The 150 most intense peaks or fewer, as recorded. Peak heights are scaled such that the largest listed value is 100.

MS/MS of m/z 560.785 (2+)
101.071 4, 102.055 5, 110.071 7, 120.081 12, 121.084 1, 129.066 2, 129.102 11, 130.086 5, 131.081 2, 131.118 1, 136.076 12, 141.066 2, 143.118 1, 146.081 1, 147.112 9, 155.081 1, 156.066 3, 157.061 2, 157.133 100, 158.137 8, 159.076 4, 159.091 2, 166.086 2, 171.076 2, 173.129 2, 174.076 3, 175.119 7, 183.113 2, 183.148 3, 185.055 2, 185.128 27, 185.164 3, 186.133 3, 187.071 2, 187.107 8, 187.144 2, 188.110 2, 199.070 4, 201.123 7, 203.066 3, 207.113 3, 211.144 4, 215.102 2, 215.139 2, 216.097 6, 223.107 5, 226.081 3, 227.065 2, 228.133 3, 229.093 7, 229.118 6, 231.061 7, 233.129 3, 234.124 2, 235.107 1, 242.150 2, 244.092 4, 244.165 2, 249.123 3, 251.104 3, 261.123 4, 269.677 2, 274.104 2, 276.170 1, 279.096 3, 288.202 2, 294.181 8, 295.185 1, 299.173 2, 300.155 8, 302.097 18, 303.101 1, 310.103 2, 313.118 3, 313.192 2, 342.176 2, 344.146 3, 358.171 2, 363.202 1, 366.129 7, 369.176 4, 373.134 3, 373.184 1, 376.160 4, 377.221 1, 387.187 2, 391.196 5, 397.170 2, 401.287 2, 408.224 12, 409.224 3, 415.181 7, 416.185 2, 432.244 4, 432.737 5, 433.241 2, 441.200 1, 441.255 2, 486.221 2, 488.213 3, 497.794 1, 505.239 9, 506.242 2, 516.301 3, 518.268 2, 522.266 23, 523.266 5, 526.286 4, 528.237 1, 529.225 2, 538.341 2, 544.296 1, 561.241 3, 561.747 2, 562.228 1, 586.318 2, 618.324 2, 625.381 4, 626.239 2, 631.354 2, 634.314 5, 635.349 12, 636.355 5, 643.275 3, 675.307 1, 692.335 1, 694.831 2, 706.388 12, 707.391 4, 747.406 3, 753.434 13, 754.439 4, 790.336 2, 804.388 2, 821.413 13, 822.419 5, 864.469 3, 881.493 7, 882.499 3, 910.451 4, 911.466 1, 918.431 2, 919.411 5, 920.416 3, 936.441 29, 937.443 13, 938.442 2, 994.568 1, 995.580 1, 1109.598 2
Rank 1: ALDDAINNFK [0.99]
Modifications: none | Molecular formula: C49H77N13O17 | Theoretical neutral mass: 1119.5560 Da | Cleavages seen: 8 of 9 | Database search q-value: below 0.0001 | Protein: T-complex protein 1 subunit theta (CCT8, Q7K3J0) | Species: Drosophila melanogaster | Measured neutral mass: 1119.555 Da | Order not fixed by the main ion series: A1-L2
What each peak is:
immonium F 120.08
immonium F 13C 121.08
y1-H2O 129.10
y1-NH3 130.09
y1 147.11
a2 157.13
a2 13C 158.14
int. DA-CO 159.08
b2 185.13
b2 13C 186.13
int. DA 187.07
int. LD-CO 201.12
int. DD-CO 203.07
int. IN 228.13
int. NN 229.09
int. LD 229.12
int. DD 231.06
y2-H2O 276.17
y2 294.18
y2 13C 295.19
int. AIN 299.17
b3 300.16
int. DDA 302.10
int. DDA 13C 303.10
int. INN 342.18
int. LDD 344.15
int. NNF 376.16
a4 387.19
y3-NH3 391.20
b4-H2O 397.17
y3 408.22
y3 13C 409.22
b4 415.18
b4 13C 416.19
b5 486.22
y4-NH3 505.24
y4-NH3 13C 506.24
y4 522.27
y4 13C 523.27
y5-NH3 618.32
y5 635.35
y5 13C 636.36
y6 706.39
y6 13C 707.39
y7-NH3 804.39
y7 821.41
y7 13C 822.42
y8-H2O 918.43
y8-NH3 919.41
y8-NH3 13C 920.42
y8 936.44
y8 13C 937.44
y8 13C2 938.44

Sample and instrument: The biological material was derived from Drosophila melanogaster. The digest was prepared with trypsin. The mass spectrometer used was Q Exactive, with HCD as the fragmentation method.